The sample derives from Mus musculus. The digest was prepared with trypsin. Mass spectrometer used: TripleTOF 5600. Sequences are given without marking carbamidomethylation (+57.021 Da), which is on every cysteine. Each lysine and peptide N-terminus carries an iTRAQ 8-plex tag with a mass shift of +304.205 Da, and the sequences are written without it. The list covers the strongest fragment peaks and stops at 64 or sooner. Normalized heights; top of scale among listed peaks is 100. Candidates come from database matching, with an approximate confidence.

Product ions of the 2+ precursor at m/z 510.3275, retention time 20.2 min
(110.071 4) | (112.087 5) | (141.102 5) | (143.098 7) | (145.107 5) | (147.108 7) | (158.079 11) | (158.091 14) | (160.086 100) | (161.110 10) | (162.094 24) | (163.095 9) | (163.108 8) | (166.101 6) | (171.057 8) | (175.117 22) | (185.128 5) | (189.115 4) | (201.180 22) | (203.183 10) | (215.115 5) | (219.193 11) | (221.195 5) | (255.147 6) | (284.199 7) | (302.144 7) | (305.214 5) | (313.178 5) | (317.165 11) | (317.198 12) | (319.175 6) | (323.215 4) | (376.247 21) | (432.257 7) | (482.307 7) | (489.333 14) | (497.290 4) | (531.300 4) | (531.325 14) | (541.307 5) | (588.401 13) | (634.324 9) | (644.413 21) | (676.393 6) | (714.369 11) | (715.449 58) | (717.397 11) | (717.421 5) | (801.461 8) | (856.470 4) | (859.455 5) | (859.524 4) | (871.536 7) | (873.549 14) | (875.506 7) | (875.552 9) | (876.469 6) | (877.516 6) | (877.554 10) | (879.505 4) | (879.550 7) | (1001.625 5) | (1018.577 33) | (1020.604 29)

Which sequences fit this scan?
ALVISGR
ID confidence: 98%

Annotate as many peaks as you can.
{"112.087": "imm(R-NH3)", "158.091": "y1-NH3", "175.117": "y1", "215.115": "y2-NH3", "302.144": "y3-NH3", "305.214": "cleaved tag", "319.175": "y3", "376.247": "b1", "432.257": "y4", "489.333": "b2", "531.325": "y5", "588.401": "b3", "644.413": "y6"}

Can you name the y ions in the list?
y1, y3, y4, y5 and y6.

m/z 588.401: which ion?
m/z 588.401 corresponds to b3, i.e. the first 3 residues (ALV), charge 1+.